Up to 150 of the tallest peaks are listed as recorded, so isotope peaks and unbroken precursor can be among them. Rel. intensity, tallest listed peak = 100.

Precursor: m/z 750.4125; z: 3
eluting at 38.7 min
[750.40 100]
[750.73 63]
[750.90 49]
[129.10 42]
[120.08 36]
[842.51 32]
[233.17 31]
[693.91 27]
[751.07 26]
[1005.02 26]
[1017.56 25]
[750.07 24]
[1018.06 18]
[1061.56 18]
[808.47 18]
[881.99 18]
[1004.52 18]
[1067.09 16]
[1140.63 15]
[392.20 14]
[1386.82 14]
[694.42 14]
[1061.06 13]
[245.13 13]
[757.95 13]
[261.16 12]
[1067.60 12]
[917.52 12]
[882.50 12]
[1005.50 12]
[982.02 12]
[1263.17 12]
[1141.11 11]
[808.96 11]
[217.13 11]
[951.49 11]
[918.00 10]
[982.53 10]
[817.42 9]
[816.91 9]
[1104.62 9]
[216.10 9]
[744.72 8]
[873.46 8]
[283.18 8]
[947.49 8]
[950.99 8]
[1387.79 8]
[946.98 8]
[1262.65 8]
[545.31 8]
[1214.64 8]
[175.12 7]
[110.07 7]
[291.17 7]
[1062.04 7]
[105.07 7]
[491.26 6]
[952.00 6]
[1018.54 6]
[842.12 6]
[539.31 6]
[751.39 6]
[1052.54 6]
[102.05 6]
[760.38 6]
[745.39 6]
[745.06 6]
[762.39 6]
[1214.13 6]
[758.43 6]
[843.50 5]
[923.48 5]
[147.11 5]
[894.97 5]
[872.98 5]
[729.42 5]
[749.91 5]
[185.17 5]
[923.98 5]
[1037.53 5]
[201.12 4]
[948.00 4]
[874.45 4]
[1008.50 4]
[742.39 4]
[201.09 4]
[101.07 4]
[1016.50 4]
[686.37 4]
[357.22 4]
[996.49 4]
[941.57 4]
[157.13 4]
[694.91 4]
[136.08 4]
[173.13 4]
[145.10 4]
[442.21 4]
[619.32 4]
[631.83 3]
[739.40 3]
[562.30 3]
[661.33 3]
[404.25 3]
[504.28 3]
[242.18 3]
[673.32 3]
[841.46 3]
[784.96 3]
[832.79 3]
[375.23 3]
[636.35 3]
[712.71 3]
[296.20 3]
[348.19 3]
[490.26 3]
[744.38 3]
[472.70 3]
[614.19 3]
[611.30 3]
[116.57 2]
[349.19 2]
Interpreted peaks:
y1: 147.11
y3: 291.17
y4: 404.25
y9: 1017.56
y11: 1262.65
y11²⁺: 631.83
y13²⁺: 760.38
y14²⁺: 816.91
y15²⁺: 873.46
y16²⁺: 946.98
y17²⁺: 1004.52
y18²⁺: 1061.06
b2: 242.18
b3: 357.22
b4: 504.28
b15²⁺: 923.48
y1-H2O: 129.10
y18-NH3²⁺: 1052.54
b11-NH3²⁺: 686.37
prec-H2O³⁺: 744.38
prec-NH3³⁺: 744.72
prec³⁺: 750.40
Imm-Q: 101.07
Imm-E: 102.05
Imm-F: 120.08
prec-NH3³⁺ 13C: 745.06
prec-NH3³⁺ 13C2: 745.39
prec³⁺ 13C: 750.73
prec³⁺ 13C2: 751.07
y14²⁺ 13C: 817.42
b15²⁺ 13C: 923.98
y16²⁺ 13C: 947.49
y16²⁺ 13C2: 948.00
y17²⁺ 13C: 1005.02
y18²⁺ 13C: 1061.56
First choice: KLDFLLQEMNREINTIGSK, 0.99
PTMs: none | Elemental formula: C98H165N27O31S | Calculated mass: 2248.1886 Da | Error: +12.0 ppm | Cleavages seen: 11 of 18 | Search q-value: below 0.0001 | Source protein: UPF0701 protein YloC (DEACI_0135, A0A8S0Y4B4) | Position in protein: 246-264 | Organism: Acididesulfobacillus acetoxydans | Precursor neutral mass: 2248.216 Da | Order taken from the database: Q7-E8, M9-N10, R11-T15, G17-S18
Another precursor seems to contribute: FLSQPFFVAEAFTGAPGKYVPLKESIR, 4+, precursor 750.66. Ions: y1 175.12, b2 261.16, b3 348.19, y3 375.23, y7 842.51, y8 941.57

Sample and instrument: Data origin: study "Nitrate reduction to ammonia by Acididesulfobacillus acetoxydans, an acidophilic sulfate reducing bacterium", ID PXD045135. The material is from Acididesulfobacillus acetoxydans. Sample details: strain: DSM 29876; material: cells; medium: anoxic basal medium with glycerol and yeast extract; time: mid-exponential phase; treatment: nitrate as electron acceptor (20 mM nitrate). The proteins underwent trypsin digestion. Measured on Orbitrap Exploris 480 (HCD).